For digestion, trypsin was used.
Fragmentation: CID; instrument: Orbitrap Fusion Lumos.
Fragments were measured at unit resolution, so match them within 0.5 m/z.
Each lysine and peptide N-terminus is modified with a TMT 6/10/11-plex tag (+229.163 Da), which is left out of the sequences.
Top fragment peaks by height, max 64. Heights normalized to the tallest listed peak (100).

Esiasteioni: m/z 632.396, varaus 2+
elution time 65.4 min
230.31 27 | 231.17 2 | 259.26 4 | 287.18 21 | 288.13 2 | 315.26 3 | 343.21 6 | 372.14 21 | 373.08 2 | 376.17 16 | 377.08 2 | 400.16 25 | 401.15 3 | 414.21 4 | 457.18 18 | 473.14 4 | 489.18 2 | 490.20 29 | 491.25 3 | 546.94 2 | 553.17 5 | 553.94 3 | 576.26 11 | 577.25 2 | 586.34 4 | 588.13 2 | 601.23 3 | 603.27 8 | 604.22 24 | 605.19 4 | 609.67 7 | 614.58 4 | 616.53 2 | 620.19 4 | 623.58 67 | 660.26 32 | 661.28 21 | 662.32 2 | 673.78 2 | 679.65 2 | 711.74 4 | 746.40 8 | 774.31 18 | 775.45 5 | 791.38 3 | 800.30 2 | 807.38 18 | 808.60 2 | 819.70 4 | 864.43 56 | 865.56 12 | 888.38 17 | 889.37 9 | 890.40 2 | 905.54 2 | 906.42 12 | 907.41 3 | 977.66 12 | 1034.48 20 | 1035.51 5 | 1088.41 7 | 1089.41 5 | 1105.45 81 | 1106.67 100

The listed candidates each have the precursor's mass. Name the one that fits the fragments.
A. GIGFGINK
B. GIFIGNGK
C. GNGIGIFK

Pick A, GIGFGINK. Matched b and y ions per candidate: 15 for A, 10 for B and 6 for C.

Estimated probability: 99%
Ion assignments: b1 287.18 | a2 372.14 | y1 376.17 | y1 iso1 377.08 | b2 400.16 | b2 iso1 401.15 | b3 457.18 | y2-NH3 473.14 | y2 490.20 | y2 iso1 491.25 | a4 576.26 | y3 603.27 | b4 604.22 | b4 iso1 605.19 | precursor-H2O^2 623.58 | y4 660.26 | b5 661.28 | b5 iso1 662.32 | a6 746.40 | b6 774.31 | b6 iso1 775.45 | y5 807.38 | y6 864.43 | y6 iso1 865.56 | b7 888.38 | b7 iso1 889.37 | y7 977.66